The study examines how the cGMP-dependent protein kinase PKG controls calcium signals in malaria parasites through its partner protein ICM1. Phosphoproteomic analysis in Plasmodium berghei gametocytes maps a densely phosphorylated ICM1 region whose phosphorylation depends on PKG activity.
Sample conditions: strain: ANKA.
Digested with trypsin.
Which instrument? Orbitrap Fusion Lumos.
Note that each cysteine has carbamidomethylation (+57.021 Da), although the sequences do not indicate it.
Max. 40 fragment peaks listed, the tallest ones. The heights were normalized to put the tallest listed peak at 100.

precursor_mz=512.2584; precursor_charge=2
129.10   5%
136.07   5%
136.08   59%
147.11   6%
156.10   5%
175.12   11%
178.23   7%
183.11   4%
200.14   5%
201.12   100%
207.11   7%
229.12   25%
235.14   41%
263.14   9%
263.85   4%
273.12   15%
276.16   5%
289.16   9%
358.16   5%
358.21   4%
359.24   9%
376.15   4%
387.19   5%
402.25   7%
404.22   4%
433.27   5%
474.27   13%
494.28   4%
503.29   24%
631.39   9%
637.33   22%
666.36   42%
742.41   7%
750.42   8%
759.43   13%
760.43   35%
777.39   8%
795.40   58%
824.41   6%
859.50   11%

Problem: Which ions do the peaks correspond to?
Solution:
136.08 imm(Y)
175.12 y1+
201.12 a2+
229.12 b2+
289.16 y2+
358.16 b3+
402.25 y3+
503.29 y4+
666.36 y5+
777.39 y6-H2O+
795.40 y6+

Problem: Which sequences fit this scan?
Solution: DIEYTLNR
Probability correct: 0.99
Probable second peptide in the scan: TGNIYDIAR, charge 2, m/z 511.77; its peaks: b3+ 273.12, y3+ 359.24, y4+ 474.27, y5+ 637.33, y6+ 750.42